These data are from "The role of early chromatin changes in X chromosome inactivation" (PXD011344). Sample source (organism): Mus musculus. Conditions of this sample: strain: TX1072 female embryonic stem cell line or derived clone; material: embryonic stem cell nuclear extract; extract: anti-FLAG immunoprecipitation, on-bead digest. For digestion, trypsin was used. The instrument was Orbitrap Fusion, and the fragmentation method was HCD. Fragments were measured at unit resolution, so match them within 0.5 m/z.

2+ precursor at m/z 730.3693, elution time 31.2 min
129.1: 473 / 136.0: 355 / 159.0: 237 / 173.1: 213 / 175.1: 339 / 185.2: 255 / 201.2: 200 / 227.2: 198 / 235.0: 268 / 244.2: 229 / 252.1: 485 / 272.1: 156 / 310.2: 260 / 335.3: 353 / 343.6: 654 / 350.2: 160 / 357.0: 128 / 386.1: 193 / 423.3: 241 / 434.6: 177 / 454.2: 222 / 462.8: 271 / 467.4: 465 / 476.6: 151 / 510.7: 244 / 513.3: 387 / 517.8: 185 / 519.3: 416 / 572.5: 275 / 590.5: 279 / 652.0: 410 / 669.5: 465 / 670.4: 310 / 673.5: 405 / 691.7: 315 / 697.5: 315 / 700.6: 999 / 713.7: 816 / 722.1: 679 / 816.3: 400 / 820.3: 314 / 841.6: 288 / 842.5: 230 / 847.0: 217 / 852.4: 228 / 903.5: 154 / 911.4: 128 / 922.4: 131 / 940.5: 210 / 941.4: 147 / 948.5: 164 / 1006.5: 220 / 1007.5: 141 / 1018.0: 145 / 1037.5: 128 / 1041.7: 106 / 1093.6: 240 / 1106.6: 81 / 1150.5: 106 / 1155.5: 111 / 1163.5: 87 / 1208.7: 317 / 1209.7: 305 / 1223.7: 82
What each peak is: 310.2 is y2+, 423.3 is y3+, 673.5 is y5+, 1006.5 is y8+, 1093.6 is y9+, 1208.7 is y10+, 252.1 is b2+, 454.2 is b4+, 462.8 is b8++, 1037.5 is b9+, 1150.5 is b10+, 129.1 is y1-H2O+, 235.0 is b2-NH3+, 350.2 is b3-NH3+, 519.3 is b9++ or y4-NH3+, 136.0 is Imm-Y, 1007.5 is y8+ isotope, 1209.7 is y10+ isotope
Best match: NHDSGYLHLLYK [almost certain]
PTMs: none | Monoisotopic mass: 1458.7256 Da | Precursor error: -1.0 ppm | Explained intensity: 28% | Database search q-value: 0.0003 | Organism: Mus musculus | Neutral mass: 1458.724 Da | Residues whose order the peaks leave open: N1-H2, G5-L7, Y11-K12